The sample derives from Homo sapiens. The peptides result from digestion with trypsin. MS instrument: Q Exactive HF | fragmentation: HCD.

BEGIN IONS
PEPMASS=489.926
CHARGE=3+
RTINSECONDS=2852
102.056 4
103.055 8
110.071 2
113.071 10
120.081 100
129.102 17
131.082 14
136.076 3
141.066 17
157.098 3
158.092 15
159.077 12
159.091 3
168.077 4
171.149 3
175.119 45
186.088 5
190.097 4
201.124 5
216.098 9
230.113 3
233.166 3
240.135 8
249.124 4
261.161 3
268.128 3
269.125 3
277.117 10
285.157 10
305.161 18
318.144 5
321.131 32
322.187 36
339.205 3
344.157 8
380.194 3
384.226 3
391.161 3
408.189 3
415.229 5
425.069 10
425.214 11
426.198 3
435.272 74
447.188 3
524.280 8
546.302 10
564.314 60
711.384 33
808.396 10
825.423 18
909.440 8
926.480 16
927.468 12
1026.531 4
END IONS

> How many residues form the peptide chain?
It contains 13 residues.

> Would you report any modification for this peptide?
No.

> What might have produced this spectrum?
GTQGVVTNFEIFR
Conf.: 99%
Lower-ranked matches: -

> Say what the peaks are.
imm. E 102.056, imm. F 120.081, internal-GV-CO 129.102, a2+ 131.082, b2-H2O+ 141.066, internal-GV 157.098, y1-NH3+ 158.092, b2+ 159.077, y1+ 175.119, internal-QG 186.088, internal-VT 201.124, internal-TN 216.098, internal-TQ 230.113, internal-IF-CO 233.166, internal-FE-CO 249.124, internal-IF 261.161, b3-H2O+ 269.125, internal-FE 277.117, internal-QGV 285.157, y2-NH3+ 305.161, y2+ 322.187, b4+ 344.157, internal-QGVV 384.226, internal-NFE 391.161, b5-H2O+ 425.214, b5-NH3+ 426.198, y3+ 435.272, b6-H2O+ 524.280, y4-H2O+ 546.302, y4+ 564.314, y5+ 711.384, y6-NH3+ 808.396, y6+ 825.423, y7-NH3+ 909.440, y7+ 926.480